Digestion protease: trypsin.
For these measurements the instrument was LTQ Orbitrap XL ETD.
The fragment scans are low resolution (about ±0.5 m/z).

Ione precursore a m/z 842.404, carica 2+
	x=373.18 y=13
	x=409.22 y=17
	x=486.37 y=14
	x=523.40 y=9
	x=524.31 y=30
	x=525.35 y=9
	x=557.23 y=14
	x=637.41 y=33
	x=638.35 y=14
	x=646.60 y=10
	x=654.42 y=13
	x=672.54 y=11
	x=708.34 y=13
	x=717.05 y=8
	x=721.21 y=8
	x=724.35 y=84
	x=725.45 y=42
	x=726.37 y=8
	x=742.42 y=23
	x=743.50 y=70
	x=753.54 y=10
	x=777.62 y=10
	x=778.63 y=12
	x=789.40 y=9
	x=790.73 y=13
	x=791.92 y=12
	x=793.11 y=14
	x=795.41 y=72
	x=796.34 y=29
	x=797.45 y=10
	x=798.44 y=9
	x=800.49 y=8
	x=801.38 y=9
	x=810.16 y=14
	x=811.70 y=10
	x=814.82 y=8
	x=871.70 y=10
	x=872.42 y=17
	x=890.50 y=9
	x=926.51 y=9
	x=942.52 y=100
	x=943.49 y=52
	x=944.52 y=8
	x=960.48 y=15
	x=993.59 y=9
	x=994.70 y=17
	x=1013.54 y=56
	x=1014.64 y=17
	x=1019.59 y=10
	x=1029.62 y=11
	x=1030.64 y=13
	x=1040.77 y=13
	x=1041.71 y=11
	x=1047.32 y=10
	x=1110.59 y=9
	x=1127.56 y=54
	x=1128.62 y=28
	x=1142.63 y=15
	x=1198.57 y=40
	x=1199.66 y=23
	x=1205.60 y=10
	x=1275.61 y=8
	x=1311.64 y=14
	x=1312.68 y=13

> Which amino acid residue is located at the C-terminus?
R, arginine.

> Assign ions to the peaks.
409.22	y3 +SFR
524.31	y4 +D
637.41	y5 +L
724.35	y6 +S
795.41	y7 +A
942.52	y8 +F
1013.54	y9 +A
1127.56	y10 +N
1198.57	y11 +A
1311.64	y12 +L
373.18	b3 +NEE
486.37	b4 +L
557.23	b5 +A
742.42	b7 +NA
960.48	b9 +FA
1275.61	b12 +SLD
872.42	b8-NH3
1142.63	b11-H2O
525.35	y4 iso1
638.35	y5 iso1
725.45	y6 iso1
796.34	y7 iso1
943.49	y8 iso1
1014.64	y9 iso1
1128.62	y10 iso1
1199.66	y11 iso1
1312.68	y12 iso1

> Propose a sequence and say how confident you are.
{"NEELANAFASLDSFR": "high, 99%"}

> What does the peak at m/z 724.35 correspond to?
m/z 724.35, ion y6, the last 6 residues (SLDSFR), charge 1+.

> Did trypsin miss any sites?
Count: 0.

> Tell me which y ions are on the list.
y3, y4, y5, y6, y7, y8, y9, y10, y11 and y12.

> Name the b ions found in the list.
b3, b4, b5, b7, b9 and b12.